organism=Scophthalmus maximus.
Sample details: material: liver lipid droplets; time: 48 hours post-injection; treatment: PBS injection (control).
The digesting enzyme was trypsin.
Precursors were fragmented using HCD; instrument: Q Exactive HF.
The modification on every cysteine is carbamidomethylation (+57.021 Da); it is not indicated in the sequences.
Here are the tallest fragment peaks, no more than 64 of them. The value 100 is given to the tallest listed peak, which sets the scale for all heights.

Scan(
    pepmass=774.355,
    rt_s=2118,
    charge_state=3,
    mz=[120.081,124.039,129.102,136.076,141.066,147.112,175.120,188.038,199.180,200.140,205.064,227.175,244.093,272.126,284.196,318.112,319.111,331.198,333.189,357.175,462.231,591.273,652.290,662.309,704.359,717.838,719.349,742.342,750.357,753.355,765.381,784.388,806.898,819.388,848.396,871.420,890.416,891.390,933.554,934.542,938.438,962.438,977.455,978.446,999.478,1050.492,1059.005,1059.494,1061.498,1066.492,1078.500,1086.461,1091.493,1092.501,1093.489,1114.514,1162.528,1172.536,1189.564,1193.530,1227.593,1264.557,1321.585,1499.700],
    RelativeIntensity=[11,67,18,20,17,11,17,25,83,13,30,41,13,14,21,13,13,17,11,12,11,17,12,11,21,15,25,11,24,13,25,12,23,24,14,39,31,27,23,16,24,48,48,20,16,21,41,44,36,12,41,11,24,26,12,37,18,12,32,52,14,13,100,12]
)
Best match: GM[Oxidation]GGGGFELSNALDQSSGHLNEK
Probability: 0.90
Could also be: none
Modified residues: oxidation on M2; Explained intensity: 22%; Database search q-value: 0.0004; Observed mass: 2320.043 Da
Annotated peaks:
y1	147.112
y7	784.388
y8	871.420
y9	999.478
y10	1114.514
y11	1227.593
y14	1499.700
y14^2+	750.357
y15^2+	806.898
y21^2+	1059.005
b2	205.064
b4	319.111
y1-H2O	129.102
y21-NH3^2+	1050.492
b2-CH4SO	141.066
imm. F	120.081